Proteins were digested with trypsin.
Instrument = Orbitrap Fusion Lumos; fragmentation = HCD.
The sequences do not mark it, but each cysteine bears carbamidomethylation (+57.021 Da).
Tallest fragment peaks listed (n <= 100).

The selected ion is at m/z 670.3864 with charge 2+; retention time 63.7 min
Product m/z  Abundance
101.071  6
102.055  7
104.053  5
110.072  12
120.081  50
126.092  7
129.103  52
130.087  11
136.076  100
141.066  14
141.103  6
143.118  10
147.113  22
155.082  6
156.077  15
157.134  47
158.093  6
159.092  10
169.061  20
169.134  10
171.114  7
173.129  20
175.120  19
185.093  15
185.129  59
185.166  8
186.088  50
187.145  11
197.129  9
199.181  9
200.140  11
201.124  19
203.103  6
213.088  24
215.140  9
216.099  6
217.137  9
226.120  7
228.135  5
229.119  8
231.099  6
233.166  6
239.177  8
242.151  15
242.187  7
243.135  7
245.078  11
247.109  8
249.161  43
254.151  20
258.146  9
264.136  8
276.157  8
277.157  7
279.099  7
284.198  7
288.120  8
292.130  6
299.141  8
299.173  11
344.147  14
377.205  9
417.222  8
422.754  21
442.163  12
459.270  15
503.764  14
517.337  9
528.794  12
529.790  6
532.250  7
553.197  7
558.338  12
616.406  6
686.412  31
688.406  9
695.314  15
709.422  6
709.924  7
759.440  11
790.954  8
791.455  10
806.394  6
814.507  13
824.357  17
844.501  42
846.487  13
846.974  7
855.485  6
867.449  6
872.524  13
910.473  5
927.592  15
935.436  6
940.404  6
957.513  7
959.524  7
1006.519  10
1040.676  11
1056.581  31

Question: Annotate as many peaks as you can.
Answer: 147.113: y1; 517.337: y5; 616.406: y6; 844.501: y8; 422.754: y8++; 959.524: y9; 1056.581: y10; 528.794: y10++; 185.129: b2; 284.198: b3; 129.103: y1-H2O; 130.087: y1-NH3; 242.187: y2-H2O; 157.134: a2; 104.053: imm(M)

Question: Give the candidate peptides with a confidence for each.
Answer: LAVPDPMVTVGLK
Estimated confidence: 0.99

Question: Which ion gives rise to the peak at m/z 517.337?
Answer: The m/z 517.337 peak is y5, meaning the last 5 residues (TVGLK), charge 1+.

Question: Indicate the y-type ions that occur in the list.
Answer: y1, y5, y6, y8, y9 and y10.

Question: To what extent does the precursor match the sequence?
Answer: +0.1 ppm, based on a calculated m/z of 670.3863.